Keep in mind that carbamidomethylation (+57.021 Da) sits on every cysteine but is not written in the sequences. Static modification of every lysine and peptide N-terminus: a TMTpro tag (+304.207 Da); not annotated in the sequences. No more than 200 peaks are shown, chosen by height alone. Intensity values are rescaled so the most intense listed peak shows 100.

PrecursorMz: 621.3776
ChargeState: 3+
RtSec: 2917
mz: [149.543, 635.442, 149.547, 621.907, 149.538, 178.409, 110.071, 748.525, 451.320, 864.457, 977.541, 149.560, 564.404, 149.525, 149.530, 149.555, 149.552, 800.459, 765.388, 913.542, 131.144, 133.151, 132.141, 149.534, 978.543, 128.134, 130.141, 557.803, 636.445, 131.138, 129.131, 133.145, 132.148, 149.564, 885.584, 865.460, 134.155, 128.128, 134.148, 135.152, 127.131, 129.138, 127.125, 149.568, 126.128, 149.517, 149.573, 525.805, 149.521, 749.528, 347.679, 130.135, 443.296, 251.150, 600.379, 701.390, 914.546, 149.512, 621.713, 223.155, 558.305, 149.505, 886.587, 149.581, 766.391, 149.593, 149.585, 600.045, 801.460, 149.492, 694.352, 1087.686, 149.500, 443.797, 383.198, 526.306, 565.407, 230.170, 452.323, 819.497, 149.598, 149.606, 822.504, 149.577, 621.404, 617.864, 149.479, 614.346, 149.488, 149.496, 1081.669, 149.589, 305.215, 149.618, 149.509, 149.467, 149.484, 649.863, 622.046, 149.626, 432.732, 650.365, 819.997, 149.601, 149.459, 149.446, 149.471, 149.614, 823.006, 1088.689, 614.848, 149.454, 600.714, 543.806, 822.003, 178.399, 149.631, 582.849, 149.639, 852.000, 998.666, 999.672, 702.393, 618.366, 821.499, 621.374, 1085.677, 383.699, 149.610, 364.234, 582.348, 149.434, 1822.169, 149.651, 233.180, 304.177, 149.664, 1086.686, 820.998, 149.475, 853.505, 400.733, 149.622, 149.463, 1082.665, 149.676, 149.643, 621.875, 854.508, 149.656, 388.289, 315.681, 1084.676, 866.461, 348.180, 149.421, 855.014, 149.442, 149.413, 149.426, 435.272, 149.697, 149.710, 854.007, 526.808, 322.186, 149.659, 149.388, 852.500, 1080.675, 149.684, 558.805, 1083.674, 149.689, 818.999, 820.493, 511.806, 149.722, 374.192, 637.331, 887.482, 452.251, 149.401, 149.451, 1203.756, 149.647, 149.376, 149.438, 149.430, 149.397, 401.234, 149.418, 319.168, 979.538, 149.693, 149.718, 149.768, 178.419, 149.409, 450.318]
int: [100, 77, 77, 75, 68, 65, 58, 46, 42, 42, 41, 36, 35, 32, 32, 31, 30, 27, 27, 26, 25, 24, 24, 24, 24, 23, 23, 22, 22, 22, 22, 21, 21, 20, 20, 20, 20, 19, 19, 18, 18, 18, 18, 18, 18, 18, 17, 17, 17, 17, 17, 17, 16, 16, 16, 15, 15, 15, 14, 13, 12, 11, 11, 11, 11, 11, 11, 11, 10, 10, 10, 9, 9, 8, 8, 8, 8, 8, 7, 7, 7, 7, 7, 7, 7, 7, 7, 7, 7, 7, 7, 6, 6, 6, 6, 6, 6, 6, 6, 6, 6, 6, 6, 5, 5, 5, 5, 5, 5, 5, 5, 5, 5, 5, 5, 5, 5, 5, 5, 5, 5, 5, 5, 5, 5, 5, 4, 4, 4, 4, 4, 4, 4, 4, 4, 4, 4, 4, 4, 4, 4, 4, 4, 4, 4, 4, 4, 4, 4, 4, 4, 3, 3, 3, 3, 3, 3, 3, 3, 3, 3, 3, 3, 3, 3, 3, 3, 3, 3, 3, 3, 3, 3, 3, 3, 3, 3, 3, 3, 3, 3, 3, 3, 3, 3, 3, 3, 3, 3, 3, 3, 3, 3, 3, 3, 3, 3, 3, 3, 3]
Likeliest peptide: M[Oxidation]ANGAVIHLALK
Match confidence: 99%
Modifications: oxidation on M1; Elemental formula: C71[13C]14H146N18[15N]4O21S; Calculated monoisotopic mass: 1861.1105 Da; Bonds covered: 10 of 11; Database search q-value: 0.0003; Protein match: Splicing factor 3A subunit 1 (SF3A1, Q15459); Protein positions: 775-786; Organism: Homo sapiens; Observed mass: 1861.111 Da; Cleavage: one end was not made by the enzyme; Order taken from the database: A2-N3
Fragment assignments: imm(H) 110.071; reporter 126.128; reporter 127.125; reporter 127.131; reporter 128.128; reporter 128.134; reporter 129.131; reporter 129.138; reporter 130.135; reporter 130.141; reporter 131.138; reporter 131.144; reporter 132.141; reporter 132.148; reporter 133.145; reporter 133.151; reporter 134.148; reporter 134.155; reporter 135.152; whole tag 305.215; int(HLA) 322.186; int(IHL) 364.234; int(IHLA) 435.272; y5^2 443.296; y5^2 M+1 443.797; y1 451.320; b1 452.251; y1 M+1 452.323; b8^2 557.803; b8^2 M+1 558.305; b8^2 M+2 558.805; y2 564.404; y2 M+1 565.407; parent-64^3 600.045; parent-64^3 M+1 600.379; parent-64^3 M+2 600.714; b9^2 614.346; b9^2 M+1 614.848; parent^3 621.374; y3 635.442; y3 M+1 636.445; b3 637.331; b10^2 649.863; b10^2 M+1 650.365; b4 694.352; b5-64 701.390; b5-64 M+1 702.393; y4 748.525; y4 M+1 749.528; b5 765.388; b5 M+1 766.391; b6-64 800.459; b6-64 M+1 801.460; b6 864.457; b6 M+1 865.460; b6 M+2 866.461; y5 885.584; y5 M+1 886.587; b7-64 913.542; b7-64 M+1 914.546; b7 977.541; b7 M+1 978.543; y6 998.666; y6 M+1 999.672

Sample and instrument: Organism(s): Homo sapiens. The digest was prepared with trypsin. Mass spectrometer Orbitrap Fusion Lumos, fragmentation HCD.